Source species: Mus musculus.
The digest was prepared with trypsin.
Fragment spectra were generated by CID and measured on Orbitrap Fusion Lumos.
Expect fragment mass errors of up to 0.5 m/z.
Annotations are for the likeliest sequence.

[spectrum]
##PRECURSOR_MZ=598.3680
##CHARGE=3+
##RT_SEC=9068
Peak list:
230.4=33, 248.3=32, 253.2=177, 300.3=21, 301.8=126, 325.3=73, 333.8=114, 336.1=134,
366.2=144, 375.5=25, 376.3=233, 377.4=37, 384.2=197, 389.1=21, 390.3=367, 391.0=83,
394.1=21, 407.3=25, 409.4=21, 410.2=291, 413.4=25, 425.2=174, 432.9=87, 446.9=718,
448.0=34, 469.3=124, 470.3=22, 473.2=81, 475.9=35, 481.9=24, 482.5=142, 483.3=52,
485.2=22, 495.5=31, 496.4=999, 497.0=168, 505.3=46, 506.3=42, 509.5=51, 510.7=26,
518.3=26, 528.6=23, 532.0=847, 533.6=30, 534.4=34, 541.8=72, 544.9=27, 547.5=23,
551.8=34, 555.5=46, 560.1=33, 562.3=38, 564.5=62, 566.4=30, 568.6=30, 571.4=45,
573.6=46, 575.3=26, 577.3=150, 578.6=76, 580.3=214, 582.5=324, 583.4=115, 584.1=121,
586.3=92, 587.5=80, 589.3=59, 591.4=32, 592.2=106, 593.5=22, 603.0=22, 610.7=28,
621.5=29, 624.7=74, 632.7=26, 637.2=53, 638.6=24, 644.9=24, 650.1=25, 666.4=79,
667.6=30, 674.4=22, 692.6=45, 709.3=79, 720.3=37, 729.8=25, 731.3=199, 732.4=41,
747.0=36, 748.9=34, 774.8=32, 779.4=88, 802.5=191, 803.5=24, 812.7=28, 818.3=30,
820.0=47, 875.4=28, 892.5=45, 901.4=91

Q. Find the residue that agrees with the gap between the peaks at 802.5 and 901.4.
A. The spacing comes out at 98.9. That corresponds to valine (V), residue mass 99.1.

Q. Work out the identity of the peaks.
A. y2++ = 253.2, y3++ = 301.8, b4++ = 333.8, y4++ = 366.2, y1 = 376.3, y1 iso1 = 377.4, b5++ = 390.3, b6++ = 446.9, b7++ = 496.4, y2 = 505.3, b8++ = 532.0, b4 = 666.4, y4 = 731.3, y4 iso1 = 732.4, b5 = 779.4, y5 = 802.5, y5 iso1 = 803.5, b6 = 892.5, y6 = 901.4

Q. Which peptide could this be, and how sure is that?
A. [TMT6plex]-IVSHLLVAEPEK[TMT6plex] [0.99]

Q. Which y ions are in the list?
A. y1, y2, y3, y4, y5 and y6.

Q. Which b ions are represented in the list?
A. b4, b5, b6, b7 and b8.